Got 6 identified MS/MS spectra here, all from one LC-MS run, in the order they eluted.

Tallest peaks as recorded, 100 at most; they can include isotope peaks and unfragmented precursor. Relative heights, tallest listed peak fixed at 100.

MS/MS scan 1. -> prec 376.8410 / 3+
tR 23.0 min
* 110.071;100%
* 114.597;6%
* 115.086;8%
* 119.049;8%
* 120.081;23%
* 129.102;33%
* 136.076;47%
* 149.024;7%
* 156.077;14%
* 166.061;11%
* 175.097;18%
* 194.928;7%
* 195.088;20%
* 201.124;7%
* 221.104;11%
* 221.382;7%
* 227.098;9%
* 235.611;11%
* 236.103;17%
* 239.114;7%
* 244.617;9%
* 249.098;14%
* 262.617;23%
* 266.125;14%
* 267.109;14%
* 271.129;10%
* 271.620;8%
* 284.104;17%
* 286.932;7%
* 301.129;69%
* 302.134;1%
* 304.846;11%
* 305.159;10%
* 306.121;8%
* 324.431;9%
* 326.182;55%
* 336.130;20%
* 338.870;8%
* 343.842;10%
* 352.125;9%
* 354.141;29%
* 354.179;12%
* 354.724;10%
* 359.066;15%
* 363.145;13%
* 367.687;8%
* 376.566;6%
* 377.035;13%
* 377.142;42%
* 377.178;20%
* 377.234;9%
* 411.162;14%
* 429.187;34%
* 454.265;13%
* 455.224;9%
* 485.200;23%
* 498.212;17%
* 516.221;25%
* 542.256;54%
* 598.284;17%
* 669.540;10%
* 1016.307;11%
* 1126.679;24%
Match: YHQSASEHGL - almost certain
Chemical formula: C48H69N15O17 | Mass error: +1.4 ppm | Intensity explained: 42% | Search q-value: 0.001 | Stretches of unproven order: Y1-H2, H8-L10
Assigned peaks: 110.07 (immonium H) | 136.08 (immonium Y) | 301.13 (b2) | 302.13 (b2+i) | 326.18 (y3) | 336.13 (internal SEH-18) | 354.14 (internal SEH) | 411.16 (internal SEHG) | 429.19 (b3) | 455.22 (y4) | 498.21 (b4-18) | 516.22 (b4) | 542.26 (y5)

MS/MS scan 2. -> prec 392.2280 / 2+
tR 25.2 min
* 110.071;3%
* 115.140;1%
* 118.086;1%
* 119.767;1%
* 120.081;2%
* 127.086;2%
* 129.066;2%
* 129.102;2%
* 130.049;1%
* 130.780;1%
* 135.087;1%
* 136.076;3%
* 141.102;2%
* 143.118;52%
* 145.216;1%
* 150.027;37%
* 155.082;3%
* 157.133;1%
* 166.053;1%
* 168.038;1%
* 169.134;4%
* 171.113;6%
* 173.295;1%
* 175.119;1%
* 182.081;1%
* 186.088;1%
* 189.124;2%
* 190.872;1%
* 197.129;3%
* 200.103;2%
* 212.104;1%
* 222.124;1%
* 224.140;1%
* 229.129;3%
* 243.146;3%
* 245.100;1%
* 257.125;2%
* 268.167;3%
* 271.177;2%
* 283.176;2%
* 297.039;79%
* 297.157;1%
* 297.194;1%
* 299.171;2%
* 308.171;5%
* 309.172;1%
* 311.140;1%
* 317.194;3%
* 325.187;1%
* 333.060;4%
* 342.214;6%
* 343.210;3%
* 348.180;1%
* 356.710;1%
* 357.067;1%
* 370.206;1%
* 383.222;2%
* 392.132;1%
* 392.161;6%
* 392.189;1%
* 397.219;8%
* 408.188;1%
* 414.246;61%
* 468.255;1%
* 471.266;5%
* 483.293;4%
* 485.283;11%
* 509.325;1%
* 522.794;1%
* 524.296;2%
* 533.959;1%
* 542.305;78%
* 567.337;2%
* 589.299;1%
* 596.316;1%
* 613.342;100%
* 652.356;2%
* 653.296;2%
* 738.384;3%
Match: GLAGAPARA - almost certain
Chemical formula: C33H58N12O10 | Mass error: +2.0 ppm | Intensity explained: 62% | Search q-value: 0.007 | Stretches of unproven order: G1-L2, A7-A9
Assigned peaks: 129.07 (internal AG) | 143.12 (a2) | 171.11 (b2) | 200.10 (internal AGA) | 224.14 (b3-18) | 229.13 (y2-17) | 243.15 (y5(2+)) | 271.18 (a4) | 297.16 (internal AGAP) | 299.17 (b4) | 317.19 (y3) | 342.21 (a5) | 370.21 (b5) | 383.22 (prec-18(2+)) | 397.22 (y4-17) | 414.25 (y4) | 468.26 (y5-17) | 485.28 (y5) | 542.31 (y6) | 596.32 (y7-17) | 613.34 (y7)

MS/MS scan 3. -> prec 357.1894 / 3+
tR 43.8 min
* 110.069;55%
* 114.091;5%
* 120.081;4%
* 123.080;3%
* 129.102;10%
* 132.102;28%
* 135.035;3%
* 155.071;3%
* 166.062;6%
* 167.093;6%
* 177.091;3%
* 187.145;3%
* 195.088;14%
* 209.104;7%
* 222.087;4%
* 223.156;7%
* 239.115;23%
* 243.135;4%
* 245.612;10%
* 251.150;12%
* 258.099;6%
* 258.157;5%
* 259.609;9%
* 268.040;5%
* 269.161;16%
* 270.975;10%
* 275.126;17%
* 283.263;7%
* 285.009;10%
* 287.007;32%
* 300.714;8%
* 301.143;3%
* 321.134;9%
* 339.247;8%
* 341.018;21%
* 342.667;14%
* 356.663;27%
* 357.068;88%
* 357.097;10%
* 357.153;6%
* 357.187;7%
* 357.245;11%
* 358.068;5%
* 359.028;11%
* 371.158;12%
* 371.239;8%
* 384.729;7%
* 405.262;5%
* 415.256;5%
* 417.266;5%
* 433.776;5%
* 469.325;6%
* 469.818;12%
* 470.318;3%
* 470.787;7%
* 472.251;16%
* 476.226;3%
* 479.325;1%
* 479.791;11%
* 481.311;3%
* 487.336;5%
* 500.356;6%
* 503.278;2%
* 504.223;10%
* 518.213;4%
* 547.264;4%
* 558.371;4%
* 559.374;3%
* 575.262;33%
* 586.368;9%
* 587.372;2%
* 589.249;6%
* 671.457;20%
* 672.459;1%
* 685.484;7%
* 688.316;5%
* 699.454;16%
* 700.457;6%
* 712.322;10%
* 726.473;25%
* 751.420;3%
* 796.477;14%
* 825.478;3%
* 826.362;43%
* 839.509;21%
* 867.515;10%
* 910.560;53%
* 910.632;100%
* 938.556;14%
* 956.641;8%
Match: HHNEAVLHL - almost certain
Chemical formula: C47H72N16O13 | Mass error: -0.1 ppm | Intensity explained: 17% | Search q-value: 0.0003 | Stretches of unproven order: none
Assigned peaks: 110.07 (immonium H) | 114.09 (y1-18) | 132.10 (y1) | 195.09 (b3(2+)) | 251.15 (y2-18) | 259.61 (b4(2+)) | 269.16 (y2) | 275.13 (b2) | 357.19 (prec(3+)) | 371.16 (b3-18) | 481.31 (y4) | 518.21 (b4) | 589.25 (b5) | 688.32 (b6)

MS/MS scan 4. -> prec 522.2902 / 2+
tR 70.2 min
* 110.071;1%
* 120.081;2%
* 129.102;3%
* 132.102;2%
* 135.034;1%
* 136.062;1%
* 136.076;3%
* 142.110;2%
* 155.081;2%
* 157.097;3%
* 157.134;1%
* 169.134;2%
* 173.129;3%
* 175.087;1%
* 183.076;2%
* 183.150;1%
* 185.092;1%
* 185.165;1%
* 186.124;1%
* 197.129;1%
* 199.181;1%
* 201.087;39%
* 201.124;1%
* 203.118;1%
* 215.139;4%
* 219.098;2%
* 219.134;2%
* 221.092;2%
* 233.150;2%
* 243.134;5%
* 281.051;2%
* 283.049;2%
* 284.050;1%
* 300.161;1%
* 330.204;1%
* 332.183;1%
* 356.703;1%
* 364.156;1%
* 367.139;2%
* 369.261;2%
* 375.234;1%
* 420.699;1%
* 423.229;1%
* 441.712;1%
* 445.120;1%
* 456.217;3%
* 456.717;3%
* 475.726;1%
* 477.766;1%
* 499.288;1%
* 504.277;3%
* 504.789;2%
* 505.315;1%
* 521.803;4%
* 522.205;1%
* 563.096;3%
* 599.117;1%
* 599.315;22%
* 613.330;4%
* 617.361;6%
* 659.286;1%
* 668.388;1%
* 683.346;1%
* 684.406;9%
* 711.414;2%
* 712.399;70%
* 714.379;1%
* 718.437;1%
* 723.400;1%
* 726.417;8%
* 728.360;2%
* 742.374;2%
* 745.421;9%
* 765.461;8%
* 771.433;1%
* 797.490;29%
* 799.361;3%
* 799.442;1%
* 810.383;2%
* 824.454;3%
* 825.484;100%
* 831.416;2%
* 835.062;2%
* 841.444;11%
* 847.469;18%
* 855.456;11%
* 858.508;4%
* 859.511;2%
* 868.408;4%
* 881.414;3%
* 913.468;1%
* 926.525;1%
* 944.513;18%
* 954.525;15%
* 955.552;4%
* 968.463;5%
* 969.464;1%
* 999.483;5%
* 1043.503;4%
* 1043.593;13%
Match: VLRDDLLEA - almost certain
Chemical formula: C45H78N12O16 | Mass error: -0.0 ppm | Intensity explained: 59% | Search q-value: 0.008 | Stretches of unproven order: none
Assigned peaks: 185.17 (a2) | 201.09 (y2-18) | 215.14 (internal LE-28) | 219.10 (y2) | 243.13 (internal LE) | 300.16 (b5(2+)) | 332.18 (y3) | 356.70 (b6(2+)) | 369.26 (b3) | 477.77 (b8(2+)) | 599.32 (b5) | 684.41 (a6) | 712.40 (b6) | 797.49 (a7) | 825.48 (b7) | 831.42 (y7) | 926.53 (a8) | 944.51 (y8) | 954.53 (b8)

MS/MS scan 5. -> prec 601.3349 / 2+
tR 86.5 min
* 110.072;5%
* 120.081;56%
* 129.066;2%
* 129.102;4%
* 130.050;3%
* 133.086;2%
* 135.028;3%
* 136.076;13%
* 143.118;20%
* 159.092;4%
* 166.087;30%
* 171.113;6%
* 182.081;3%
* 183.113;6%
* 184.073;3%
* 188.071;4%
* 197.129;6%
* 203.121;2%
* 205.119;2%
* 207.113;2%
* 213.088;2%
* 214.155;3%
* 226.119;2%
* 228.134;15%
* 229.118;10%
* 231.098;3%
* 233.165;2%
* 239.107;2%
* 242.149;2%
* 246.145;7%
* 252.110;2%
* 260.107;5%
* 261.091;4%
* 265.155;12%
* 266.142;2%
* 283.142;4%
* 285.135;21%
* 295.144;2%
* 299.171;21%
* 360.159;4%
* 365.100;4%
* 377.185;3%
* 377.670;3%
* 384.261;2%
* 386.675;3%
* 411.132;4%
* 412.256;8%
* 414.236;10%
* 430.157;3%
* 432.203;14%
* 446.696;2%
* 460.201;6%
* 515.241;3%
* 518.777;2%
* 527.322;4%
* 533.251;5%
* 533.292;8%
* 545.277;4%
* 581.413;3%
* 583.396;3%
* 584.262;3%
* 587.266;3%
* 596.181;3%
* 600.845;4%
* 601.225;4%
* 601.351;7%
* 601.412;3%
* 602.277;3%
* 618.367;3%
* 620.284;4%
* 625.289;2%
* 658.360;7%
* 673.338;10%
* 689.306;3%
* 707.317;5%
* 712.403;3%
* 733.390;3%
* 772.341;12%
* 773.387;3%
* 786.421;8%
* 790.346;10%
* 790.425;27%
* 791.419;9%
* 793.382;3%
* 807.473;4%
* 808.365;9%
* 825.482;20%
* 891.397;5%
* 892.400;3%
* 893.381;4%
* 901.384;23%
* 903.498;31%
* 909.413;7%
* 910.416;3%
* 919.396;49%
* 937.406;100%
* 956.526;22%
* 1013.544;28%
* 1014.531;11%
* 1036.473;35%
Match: GLQIGDKIMQV - almost certain
Chemical formula: C52H92N14O16S | Mass error: +1.3 ppm | Intensity explained: 26% | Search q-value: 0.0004 | Stretches of unproven order: G1-L2, Q10-V11
Assigned peaks: 143.12 (a2) | 171.11 (b2) | 228.13 (y2-18) | 229.12 (y2-17) | 246.15 (y2) | 299.17 (b3) | 360.16 (y3-17) | 377.19 (y3) | 384.26 (a4) | 412.26 (b4) | 414.24 (internal IGDK) | 618.37 (y5) | 712.40 (b7) | 733.39 (y6) | 773.39 (y7-17) | 807.47 (b8-18) | 825.48 (b8) | 903.50 (y8) | 956.53 (b9) | 1013.54 (y9-18) | 1014.53 (y9-17)
Probable second peptide in the scan: FHFTSSTEVF/2 at m/z 601.28, with 166.09 (y1) | 265.16 (y2) | 285.14 (b2) | 432.20 (b3) | 533.25 (b4) | 620.28 (b5) | 707.32 (b6) | 808.37 (b7) | 937.41 (b8) | 1036.47 (b9)

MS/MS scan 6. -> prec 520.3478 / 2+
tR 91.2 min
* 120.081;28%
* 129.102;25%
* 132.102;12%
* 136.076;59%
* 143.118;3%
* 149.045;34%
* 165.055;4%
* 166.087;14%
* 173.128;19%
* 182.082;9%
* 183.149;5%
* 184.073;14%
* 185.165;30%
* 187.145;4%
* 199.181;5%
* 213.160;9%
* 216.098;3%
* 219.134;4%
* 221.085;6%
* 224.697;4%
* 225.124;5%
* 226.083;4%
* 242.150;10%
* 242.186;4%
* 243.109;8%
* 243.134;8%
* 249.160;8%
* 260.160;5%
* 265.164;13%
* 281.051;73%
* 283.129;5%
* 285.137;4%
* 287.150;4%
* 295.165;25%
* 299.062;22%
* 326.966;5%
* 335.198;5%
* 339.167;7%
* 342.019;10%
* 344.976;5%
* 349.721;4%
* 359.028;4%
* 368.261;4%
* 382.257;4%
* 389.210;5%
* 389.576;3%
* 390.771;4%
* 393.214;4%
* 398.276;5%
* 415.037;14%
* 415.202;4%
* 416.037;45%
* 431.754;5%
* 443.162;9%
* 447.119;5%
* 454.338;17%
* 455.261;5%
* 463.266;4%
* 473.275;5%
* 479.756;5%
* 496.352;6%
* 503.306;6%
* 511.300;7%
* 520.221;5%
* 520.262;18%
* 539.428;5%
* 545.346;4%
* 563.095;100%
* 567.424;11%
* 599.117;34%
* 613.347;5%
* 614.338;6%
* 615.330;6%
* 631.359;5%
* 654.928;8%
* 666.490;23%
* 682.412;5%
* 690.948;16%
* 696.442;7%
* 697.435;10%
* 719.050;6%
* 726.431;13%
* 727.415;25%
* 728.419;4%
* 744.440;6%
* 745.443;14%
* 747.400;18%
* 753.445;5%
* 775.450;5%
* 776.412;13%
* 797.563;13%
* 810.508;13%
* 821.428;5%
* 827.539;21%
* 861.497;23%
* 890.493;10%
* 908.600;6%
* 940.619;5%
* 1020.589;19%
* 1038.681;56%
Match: VLKILVNQL - highly likely
Chemical formula: C49H90N12O12 | Mass error: +0.9 ppm | Intensity explained: 16% | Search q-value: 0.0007 | Stretches of unproven order: K3-I4
Assigned peaks: 132.10 (y1) | 185.17 (a2) | 213.16 (b2) | 242.15 (y2-18) | 243.13 (y2-17) | 260.16 (y2) | 382.26 (b7-17(2+)) | 390.77 (b7(2+)) | 454.34 (b4) | 455.26 (y4-18) | 473.28 (y4) | 539.43 (a5) | 567.42 (b5) | 666.49 (b6) | 682.41 (y6-17) | 810.51 (y7-17) | 827.54 (y7) | 908.60 (b8) | 940.62 (y8)

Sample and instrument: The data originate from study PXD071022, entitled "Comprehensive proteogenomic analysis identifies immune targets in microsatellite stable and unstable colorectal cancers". The sample analysed here came from Homo sapiens. Experimental condition: material: primary tumor tissue (colon); clinical group: colorectal adenocarcinoma; extract: HLA class I peptides (W6/32 immunoprecipitation). There was no protease digestion in this experiment. The instrument was Orbitrap Ascend.